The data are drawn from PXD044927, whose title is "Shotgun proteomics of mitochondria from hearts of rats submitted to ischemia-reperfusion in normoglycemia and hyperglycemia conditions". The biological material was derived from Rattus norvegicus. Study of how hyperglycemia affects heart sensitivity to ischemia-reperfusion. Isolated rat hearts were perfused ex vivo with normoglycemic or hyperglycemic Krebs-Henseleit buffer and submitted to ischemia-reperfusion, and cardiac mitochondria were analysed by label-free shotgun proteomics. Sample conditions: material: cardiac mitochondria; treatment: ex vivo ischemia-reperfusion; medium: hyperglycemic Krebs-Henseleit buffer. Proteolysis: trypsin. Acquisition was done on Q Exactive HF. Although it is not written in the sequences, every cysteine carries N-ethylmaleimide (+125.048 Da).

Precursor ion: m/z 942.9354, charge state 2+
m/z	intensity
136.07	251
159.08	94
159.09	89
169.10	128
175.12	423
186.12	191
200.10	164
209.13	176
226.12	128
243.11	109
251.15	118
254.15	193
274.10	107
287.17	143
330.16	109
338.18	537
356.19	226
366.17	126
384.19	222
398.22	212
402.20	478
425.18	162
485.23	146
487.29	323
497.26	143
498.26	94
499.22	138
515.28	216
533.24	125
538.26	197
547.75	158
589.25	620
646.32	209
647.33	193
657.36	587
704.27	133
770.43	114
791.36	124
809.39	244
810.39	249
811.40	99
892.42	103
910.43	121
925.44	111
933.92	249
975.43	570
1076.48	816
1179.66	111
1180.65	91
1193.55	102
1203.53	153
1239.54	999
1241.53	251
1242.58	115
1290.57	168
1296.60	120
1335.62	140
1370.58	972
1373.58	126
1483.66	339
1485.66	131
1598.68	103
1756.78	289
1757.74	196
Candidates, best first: {"KGTDIMYTGTLDCWR": 0.99}
Molecular formula: C82H125N21O26S2
Theoretical neutral mass: 1883.8546 Da
Precursor error: +0.9 ppm
Share of listed intensity explained: 59%
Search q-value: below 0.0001
Order not fixed by the main ion series: G9-L11, C13-W14
Peaks accounted for:
| m/z | ion |
|---|---|
| 136.07 | Y immonium |
| 159.08 | int GT |
| 159.09 | W immonium |
| 169.10 | b2-NH3 |
| 175.12 | y1 |
| 186.12 | b2 |
| 274.10 | int GTD |
| 287.17 | b3 |
| 330.16 | int TDI |
| 384.19 | b4-H2O |
| 402.20 | b4 |
| 487.29 | a5 |
| 497.26 | b5-H2O |
| 498.26 | b5-NH3 |
| 515.28 | b5 |
| 589.25 | y3 |
| 646.32 | b6 |
| 704.27 | y4 |
| 791.36 | b7-H2O |
| 892.42 | b8-H2O |
| 910.43 | b8 |
| 933.92 | parent-H2O++ |
| 975.43 | y7 |
| 1076.48 | y8 |
| 1239.54 | y9 |
| 1296.60 | b12 |
| 1370.58 | y10 |
| 1483.66 | y11 |
| 1598.68 | y12 |
| 1756.78 | y14 |